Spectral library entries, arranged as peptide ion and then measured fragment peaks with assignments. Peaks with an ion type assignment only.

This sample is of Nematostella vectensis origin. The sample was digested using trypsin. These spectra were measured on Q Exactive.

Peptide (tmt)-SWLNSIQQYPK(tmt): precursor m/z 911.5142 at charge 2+
1505.825;3 "y10"
1349.698;14 "b9"
1332.670;2 "b9-NH3"
1331.687;1 "b9-H2O"
1321.704;6 "a9"
1319.745;5 "y9"
1206.660;8 "y8"
1189.632;2 "y8-NH3"
1186.635;22 "b8"
1169.607;2 "b8-NH3"
1168.624;1 "b8-H2O"
1158.642;4 "a8"
1092.621;6 "y7"
1058.579;19 "b7"
1040.569;1 "b7-H2O"
1030.583;2 "a7"
1005.587;4 "y6"
930.520;20 "b6"
892.504;12 "y5"
875.478;6 "y5-NH3"
817.436;26 "b5"
799.427;5 "b5-H2O"
789.441;7 "a5"
764.446;9 "y4"
746.433;3 "y4-H2O"
730.404;20 "b4"
702.410;2 "a4"
636.389;20 "y3"
618.375;2 "y3-H2O"
616.363;19 "b3"
588.368;6 "a3"
503.279;26 "b2"
485.269;3 "b2-H2O"
475.285;10 "a2"
473.326;100 "y2"
443.223;1 "internal-NSIQ"
420.186;1 "internal-QQY"
376.274;17 "y1"
329.181;1 "internal-SIQ"
317.201;24 "b1"
315.164;2 "internal-LNS"
297.154;1 "internal-LNS-H2O"
289.206;7 "a1"
257.123;3 "internal-QQ"
242.150;1 "internal-IQ"
230.169;53 "intact tag"
202.081;2 "internal-NS"
159.091;2 "imm W"
136.075;5 "imm Y"
101.071;4 "imm Q"
Reliability: 99%

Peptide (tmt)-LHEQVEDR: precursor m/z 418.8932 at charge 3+
912.415;4 "y7"
775.355;9 "y6"
757.345;3 "y6-H2O"
737.411;24 "b4"
719.400;3 "b4-H2O"
709.417;8 "a4"
646.313;15 "y5"
629.286;22 "y5-NH3"
628.302;12 "y5-H2O"
609.353;35 "b3"
591.343;1 "b3-H2O"
581.359;12 "a3"
518.255;35 "y4"
501.226;2 "y4-NH3"
480.311;90 "b2"
452.317;100 "a2"
448.197;1 "y7-NH3^2"
402.159;3 "y3-NH3"
401.177;9 "y3-H2O"
344.144;1 "internal-VED"
343.253;78 "b1"
315.258;25 "a1"
290.145;36 "y2"
273.118;9 "y2-NH3"
267.108;2 "internal-HE"
259.631;1 "y4^2"
258.108;4 "internal-EQ"
249.097;2 "internal-HE-H2O"
245.076;3 "internal-ED"
240.097;9 "internal-EQ-H2O"
230.169;35 "intact tag"
229.118;3 "internal-VE"
228.133;1 "internal-QV"
227.065;2 "internal-ED-H2O"
200.139;3 "internal-QV-CO"
175.118;65 "y1"
158.092;11 "y1-NH3"
157.108;1 "y1-H2O"
112.087;7 "imm R-NH3"
110.071;90 "imm H"
102.055;54 "imm E"
101.071;19 "imm Q"
Reliability: 99%